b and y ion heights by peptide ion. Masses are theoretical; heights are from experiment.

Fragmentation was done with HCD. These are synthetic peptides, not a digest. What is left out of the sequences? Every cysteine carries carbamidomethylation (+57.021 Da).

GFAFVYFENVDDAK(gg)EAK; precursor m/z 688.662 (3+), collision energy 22
147.1128   12 <y(1)>
205.0972   47 <b(2)>
218.1499   5 <y(2)>
276.1343   49 <b(3)>
347.1925   6 <y(3)>
423.2027   14 <b(4)>
445.7143   6 <y(7)²⁺>
522.2711   18 <b(5)>
552.2700   4 <y(9)²⁺>
589.3304   8 <y(4)>
616.7913   6 <y(10)²⁺>
685.3344   4 <b(6)>
690.3255   39 <y(11)²⁺>
771.8572   99 <y(12)²⁺>
775.3945   9 <y(6)>
821.3914   82 <y(13)²⁺>
890.4214   29 <y(7)>
894.9256   100 <y(14)²⁺>
930.4442   93 <y(15)²⁺>
989.4898   7 <y(8)>
1103.5327   14 <y(9)>
1232.5753   7 <y(10)>
1379.6438   7 <y(11)>

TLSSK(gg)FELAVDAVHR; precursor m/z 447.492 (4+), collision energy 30
156.5926   1 <y(2)²⁺>
175.1190   17 <y(1)>
206.1268   3 <y(3)²⁺>
215.1390   34 <b(2)>
241.6453   6 <y(4)²⁺>
294.1715   3 <y(8)³⁺>
299.1588   11 <y(5)²⁺>
302.1711   3 <b(3)>
312.1779   20 <y(2)>
348.6930   20 <y(6)²⁺>
384.2116   19 <y(7)²⁺>
389.7083   2 <b(6)²⁺>
411.2463   19 <y(3)>
440.7536   13 <y(8)²⁺>
482.2834   35 <y(4)>
505.2749   4 <y(9)²⁺>
524.9425   2 <y(13)³⁺>
578.8091   5 <y(10)²⁺>
597.3104   100 <y(5)>
696.3787   42 <y(6)>
699.8781   3 <y(11)²⁺>
767.4158   29 <y(7)>
778.4094   2 <b(6)>
880.4999   9 <y(8)>
1009.5425   3 <y(9)>
1156.6110   2 <y(10)>

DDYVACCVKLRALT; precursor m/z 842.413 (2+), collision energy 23
231.0612   1 <b(2)>
394.1245   31 <b(3)>
460.2878   15 <y(4)>
493.1929   15 <b(4)>
560.8019   8 <y(9)²⁺>
564.2300   9 <b(5)>
573.3719   12 <y(5)>
596.3205   19 <y(10)²⁺>
645.8547   12 <y(11)²⁺>
690.8235   20 <b(11)²⁺>
701.4669   13 <y(6)>
724.2607   4 <b(6)>
726.3421   26 <b(12)²⁺>
727.3864   46 <y(12)²⁺>
782.8842   100 <b(13)²⁺>
784.8998   22 <y(13)²⁺>
800.5353   5 <y(7)>
884.2913   3 <b(7)>
960.5659   7 <y(8)>
983.3597   5 <b(8)>
1120.5966   10 <y(9)>
1191.6337   16 <y(10)>
1224.5387   5 <b(10)>
1290.7020   2 <y(11)>